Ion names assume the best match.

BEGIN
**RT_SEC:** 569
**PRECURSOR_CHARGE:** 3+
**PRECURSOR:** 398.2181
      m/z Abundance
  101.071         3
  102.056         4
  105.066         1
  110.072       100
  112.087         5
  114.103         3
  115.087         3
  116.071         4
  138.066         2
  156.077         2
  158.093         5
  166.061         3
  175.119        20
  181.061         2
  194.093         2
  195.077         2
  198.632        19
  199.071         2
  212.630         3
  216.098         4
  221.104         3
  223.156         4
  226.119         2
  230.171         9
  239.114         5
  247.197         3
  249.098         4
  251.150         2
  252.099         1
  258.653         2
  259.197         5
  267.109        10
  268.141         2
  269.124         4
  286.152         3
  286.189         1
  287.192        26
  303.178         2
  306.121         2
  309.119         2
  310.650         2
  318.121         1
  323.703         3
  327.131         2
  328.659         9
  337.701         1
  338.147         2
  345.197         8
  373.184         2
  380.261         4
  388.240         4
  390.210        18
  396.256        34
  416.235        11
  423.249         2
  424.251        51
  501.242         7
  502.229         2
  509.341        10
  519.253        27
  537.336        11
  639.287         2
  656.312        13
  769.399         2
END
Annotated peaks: {"101.071": "Imm-Q", "102.056": "Imm-E", "110.072": "Imm-H", "112.087": "Imm-R-NH3", "158.093": "y1-NH3", "175.119": "y1", "212.630": "b2++", "216.098": "SQ internal", "223.156": "HI-CO internal", "230.171": "tag ion", "239.114": "HE-CO internal", "249.098": "HE-H2O internal", "251.150": "HI internal", "259.197": "a1", "267.109": "HE internal", "286.152": "y2-NH3", "287.192": "b1", "303.178": "y2", "328.659": "y5++", "337.701": "b4++", "373.184": "y3-NH3", "390.210": "y3", "396.256": "a2", "424.251": "b2", "501.242": "y4-H2O", "502.229": "y4-NH3", "509.341": "a3", "519.253": "y4", "537.336": "b3", "639.287": "y5-NH3", "656.312": "y5", "769.399": "y6"}
Peptide: (tmt)-GHIHESQR (near certain)
Mods: a TMT 6/10/11-plex tag on the N-terminus
Molecular formula: C47[13C]4H82N17[15N]O15
Monoisotopic mass: 1191.6312 Da
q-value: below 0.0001
Source protein: Caskin-2 (Caskin2, Q8VHK1)
Location: 322-329
Taxon: Mus musculus
Neutral mass: 1191.632 Da

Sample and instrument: Sample source (organism): Mus musculus. Conditions of this sample: material: skeletal muscle. Cleaved with trypsin. Measurements were performed with Q Exactive HF as the instrument.